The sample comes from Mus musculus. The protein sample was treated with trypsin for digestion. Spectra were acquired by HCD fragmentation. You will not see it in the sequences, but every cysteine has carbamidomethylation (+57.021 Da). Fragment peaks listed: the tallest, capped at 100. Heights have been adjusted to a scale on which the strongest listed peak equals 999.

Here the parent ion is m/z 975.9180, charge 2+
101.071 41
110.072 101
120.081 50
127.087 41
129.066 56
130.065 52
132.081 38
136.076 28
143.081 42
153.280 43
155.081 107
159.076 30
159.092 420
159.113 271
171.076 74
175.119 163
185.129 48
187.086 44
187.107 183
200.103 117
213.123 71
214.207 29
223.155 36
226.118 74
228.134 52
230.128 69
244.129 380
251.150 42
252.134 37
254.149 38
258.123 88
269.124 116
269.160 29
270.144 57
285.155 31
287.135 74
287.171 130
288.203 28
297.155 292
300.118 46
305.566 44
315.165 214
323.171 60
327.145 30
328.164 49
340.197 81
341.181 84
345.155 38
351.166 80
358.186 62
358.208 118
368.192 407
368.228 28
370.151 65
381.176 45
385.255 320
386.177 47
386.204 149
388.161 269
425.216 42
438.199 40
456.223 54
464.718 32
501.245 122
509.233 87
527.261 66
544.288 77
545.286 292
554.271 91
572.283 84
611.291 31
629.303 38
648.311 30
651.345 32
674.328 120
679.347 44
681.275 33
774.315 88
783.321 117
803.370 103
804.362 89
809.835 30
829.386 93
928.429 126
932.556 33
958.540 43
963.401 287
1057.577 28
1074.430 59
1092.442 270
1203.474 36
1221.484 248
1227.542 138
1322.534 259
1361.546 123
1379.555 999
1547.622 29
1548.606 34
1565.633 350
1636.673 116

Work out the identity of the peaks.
[(175.119, "y_1"), (288.203, "y_2"), (385.255, "y_3"), (545.286, "y_4"), (674.328, "y_5"), (803.370, "y_6"), (963.401, "y_7"), (1092.442, "y_8"), (1221.484, "y_9"), (1322.534, "y_10"), (1379.555, "y_11"), (1565.633, "y_12"), (783.321, "y_12(2+)"), (1636.673, "y_13"), (187.107, "b_2"), (244.129, "b_3"), (315.165, "b_4"), (386.204, "b_5"), (572.283, "b_6"), (629.303, "b_7"), (368.228, "y_3-17"), (1074.430, "y_8-18"), (1203.474, "y_9-18"), (1361.546, "y_11-18"), (681.275, "y_11-18(2+)"), (1547.622, "y_12-18"), (1548.606, "y_12-17"), (774.315, "y_12-18(2+)"), (809.835, "y_13-18(2+)"), (226.118, "b_3-18"), (297.155, "b_4-18"), (368.192, "b_5-18"), (554.271, "b_6-18"), (611.291, "b_7-18"), (159.113, "a_2"), (287.171, "a_4"), (358.208, "a_5"), (544.288, "a_6"), (101.071, "internal GA-28"), (129.066, "internal GA"), (143.081, "internal AA"), (159.076, "internal GT"), (200.103, "internal GAA"), (228.134, "internal VGA"), (230.128, "internal AW-28"), (258.123, "internal AW"), (327.145, "internal WGT-18"), (345.155, "internal WGT"), (159.092, "W immonium")]

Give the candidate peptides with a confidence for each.
SVGAAWGTEECEECPLR - 99%

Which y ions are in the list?
y1, y2, y3, y4, y5, y6, y7, y8, y9, y10, y11, y12 and y13.

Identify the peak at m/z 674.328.
You are looking at y_5 at m/z 674.328, which corresponds to the last 5 residues (ECPLR), charge 1+.

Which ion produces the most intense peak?
For m/z 1379.555, the assignment is y_11: the last 11 residues (GTEECEECPLR), charge 1+.

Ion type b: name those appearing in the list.
b2, b3, b4, b5, b6 and b7.